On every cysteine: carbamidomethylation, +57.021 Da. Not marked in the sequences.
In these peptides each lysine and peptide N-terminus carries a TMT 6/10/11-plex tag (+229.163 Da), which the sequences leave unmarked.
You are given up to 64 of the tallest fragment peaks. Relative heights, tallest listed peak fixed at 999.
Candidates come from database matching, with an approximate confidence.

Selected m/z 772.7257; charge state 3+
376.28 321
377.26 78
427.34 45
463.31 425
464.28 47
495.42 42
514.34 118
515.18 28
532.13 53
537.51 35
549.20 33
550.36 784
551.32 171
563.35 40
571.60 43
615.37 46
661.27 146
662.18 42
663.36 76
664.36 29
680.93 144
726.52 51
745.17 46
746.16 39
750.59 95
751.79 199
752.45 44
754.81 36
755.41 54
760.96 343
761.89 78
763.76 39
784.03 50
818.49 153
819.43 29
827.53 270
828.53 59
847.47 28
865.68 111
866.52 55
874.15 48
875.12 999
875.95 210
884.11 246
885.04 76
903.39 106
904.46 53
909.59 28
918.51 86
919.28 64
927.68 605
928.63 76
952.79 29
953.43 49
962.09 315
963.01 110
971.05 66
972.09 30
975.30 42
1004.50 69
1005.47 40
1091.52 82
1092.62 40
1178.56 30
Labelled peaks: y2 +SK at 463.31, y3 +S at 550.36, y4 +L at 663.36, y5 +S at 750.59, y6 +D at 865.68, b4 at 661.27, b6 +IE at 903.39, b7 +T at 1004.50, b8 +S at 1091.52, b9 +S at 1178.56, b13++ at 827.53, b15++ +LS at 927.68, b16++ +S at 971.05, y6-H2O at 847.47, b3-H2O at 514.34, b13-H2O++ at 818.49, b14-H2O++ at 875.12, b15-H2O++ at 918.51, b16-H2O++ at 962.09, y1 or a2 at 376.28, b14++ or y14-H2O++ at 884.11, y2 iso1 at 464.28, b3-H2O iso1 at 515.18, y3 iso1 at 551.32, b4 iso1 at 662.18, y4 iso1 at 664.36, y6 iso1 at 866.52, b6 iso1 at 904.46, b7 iso1 at 1005.47, b8 iso1 at 1092.62
Candidate: SSQEIETSSCLDSLSSK
ID confidence: secure
Molecular formula: C89[13C]8H164N22[15N]2O38S | Theoretical neutral mass: 2315.1568 Da | Intensity explained: 70% | Bonds covered: 11 of 16 | Source protein: Signal-induced proliferation-associated 1-like protein 1 (SIPA1L1, O43166) | Location: 96-112 | Organism: Homo sapiens | Neutral mass: 2315.155 Da

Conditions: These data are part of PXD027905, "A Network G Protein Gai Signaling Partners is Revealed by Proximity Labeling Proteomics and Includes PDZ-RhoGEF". The sample is from Homo sapiens. The digesting enzyme was trypsin. Instrument and fragmentation method: Orbitrap Fusion, CID. MS2 resolution: low (0.5 m/z tolerance).